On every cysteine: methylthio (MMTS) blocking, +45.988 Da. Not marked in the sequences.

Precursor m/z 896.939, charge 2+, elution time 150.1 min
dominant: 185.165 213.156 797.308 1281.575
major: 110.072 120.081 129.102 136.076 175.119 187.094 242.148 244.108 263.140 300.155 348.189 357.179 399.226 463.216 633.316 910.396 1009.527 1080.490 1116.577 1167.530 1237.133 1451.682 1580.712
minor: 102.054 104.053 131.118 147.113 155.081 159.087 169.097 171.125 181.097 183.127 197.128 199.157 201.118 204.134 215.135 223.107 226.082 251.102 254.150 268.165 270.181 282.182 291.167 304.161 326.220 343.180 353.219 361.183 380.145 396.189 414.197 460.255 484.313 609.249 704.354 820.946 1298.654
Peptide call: VIEGLNSGLLGMCVGER 99%
Mods: only the fixed ones; Calculated monoisotopic mass: 1791.8681 Da; Bond coverage: 13 of 16; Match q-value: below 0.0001; Neutral mass: 1791.863 Da
Annotation: 185.165 = a2, 797.308 = y7, 1281.575 = y12, 1167.530 = y11, 910.396 = y8, 1080.490 = y10, 1451.682 = y14, 175.119 = y1, 1580.712 = y15, 399.226 = b4, 300.155 = int. IEG, 361.183 = y3, 609.249 = y5, 102.054 = imm. E, 104.053 = imm. M, 414.197 = int. EGLN, 460.255 = y4, 304.161 = y2

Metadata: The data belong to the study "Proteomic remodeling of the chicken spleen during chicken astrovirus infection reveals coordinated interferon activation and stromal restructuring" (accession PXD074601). The sample under study is from Gallus gallus. The sample: strain: specific-pathogen-free White Leghorn; material: spleen; time: 4 days post-infection. Proteins were cut into peptides with trypsin. Instrument of acquisition: Q Exactive.